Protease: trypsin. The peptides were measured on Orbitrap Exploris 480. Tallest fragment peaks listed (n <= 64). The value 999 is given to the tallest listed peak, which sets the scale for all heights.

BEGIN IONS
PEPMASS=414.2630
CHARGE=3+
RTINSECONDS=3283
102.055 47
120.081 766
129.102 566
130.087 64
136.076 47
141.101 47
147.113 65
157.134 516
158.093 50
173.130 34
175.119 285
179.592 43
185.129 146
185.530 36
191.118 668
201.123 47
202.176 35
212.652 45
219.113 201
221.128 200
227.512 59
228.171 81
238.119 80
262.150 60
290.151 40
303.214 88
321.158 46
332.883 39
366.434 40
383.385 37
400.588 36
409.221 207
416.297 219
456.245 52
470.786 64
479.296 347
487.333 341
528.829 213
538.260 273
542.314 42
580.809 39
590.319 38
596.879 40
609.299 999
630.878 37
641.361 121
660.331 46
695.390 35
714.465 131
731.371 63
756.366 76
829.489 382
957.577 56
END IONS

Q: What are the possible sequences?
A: AIVKDNIALKR (confidence 0.99)

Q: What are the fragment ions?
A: a2 157.134; y7 829.489; y8²⁺ 479.296; y4 487.333; y1 175.119; y3 416.297; y9²⁺ 528.829; b2 185.129; y6 714.465; b6 641.361; y2 303.214; y8-NH3²⁺ 470.786; y8 957.577; y1-NH3 158.093
Probable co-eluting peptide: AFAEAYR, 2+, precursor 414.21. Ions: b2 219.113; b3 290.151; y3 409.221; y4 538.260; y5 609.299; y6 756.366